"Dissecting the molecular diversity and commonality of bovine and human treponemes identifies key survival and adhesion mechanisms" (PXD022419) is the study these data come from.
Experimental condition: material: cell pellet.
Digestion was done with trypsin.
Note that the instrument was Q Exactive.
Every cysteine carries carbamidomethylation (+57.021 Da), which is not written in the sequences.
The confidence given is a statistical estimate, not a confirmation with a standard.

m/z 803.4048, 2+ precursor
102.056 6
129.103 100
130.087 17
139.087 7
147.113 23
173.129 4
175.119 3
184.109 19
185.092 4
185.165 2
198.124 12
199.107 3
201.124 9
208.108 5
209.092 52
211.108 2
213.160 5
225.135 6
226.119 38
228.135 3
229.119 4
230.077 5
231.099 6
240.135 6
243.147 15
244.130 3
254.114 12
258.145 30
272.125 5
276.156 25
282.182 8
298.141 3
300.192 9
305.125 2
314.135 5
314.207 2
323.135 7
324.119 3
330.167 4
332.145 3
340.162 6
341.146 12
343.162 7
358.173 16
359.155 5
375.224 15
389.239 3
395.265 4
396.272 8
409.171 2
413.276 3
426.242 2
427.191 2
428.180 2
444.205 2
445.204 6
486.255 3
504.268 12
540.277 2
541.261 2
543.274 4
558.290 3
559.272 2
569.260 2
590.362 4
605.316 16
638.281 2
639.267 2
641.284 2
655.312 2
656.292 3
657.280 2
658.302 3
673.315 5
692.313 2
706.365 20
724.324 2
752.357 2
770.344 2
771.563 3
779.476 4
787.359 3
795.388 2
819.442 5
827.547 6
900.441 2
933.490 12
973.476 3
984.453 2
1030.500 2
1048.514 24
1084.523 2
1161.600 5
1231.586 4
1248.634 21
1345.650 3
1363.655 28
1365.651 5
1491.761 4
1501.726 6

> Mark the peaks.
147.113 is y1+, 276.156 is y2+, 375.224 is y3+, 504.268 is y4+, 605.316 is y5+, 706.365 is y6+, 819.442 is y7+, 933.490 is y8+, 1048.514 is y9+, 1161.600 is y10+, 1248.634 is y11+, 1363.655 is y12+, 1491.761 is y13+, 243.147 is b2+, 358.173 is b3+, 445.204 is b4+, 558.290 is b5+, 673.315 is b6+, 787.359 is b7+, 900.441 is b8+, 1231.586 is b11+, 129.103 is y1-H2O+, 130.087 is y1-NH3+, 258.145 is y2-H2O+, 486.255 is y4-H2O+, 1030.500 is y9-H2O+, 1345.650 is y12-H2O+, 225.135 is b2-H2O+, 226.119 is b2-NH3+, 340.162 is b3-H2O+, 341.146 is b3-NH3+, 427.191 is b4-H2O+, 428.180 is b4-NH3+, 540.277 is b5-H2O+, 541.261 is b5-NH3+, 655.312 is b6-H2O+, 656.292 is b6-NH3+, 1084.523 is b10-H2O+, 173.129 is int(SI-CO), 201.124 is int(SI), 228.135 is int(NL), 229.119 is int(ID), 230.077 is int(DN), 231.099 is int(TE), 244.130 is int(KD), 314.135 is int(TTE-H2O), 330.167 is int(TEV), 332.145 is int(TTE), 343.162 is int(IDN), 102.056 is imm(E)

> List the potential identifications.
{"NKDSIDNLTTEVEK": 0.99}

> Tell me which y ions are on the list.
y1, y2, y3, y4, y5, y6, y7, y8, y9, y10, y11, y12 and y13.

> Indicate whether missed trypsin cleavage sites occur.
Yes: after K2 (1 in all).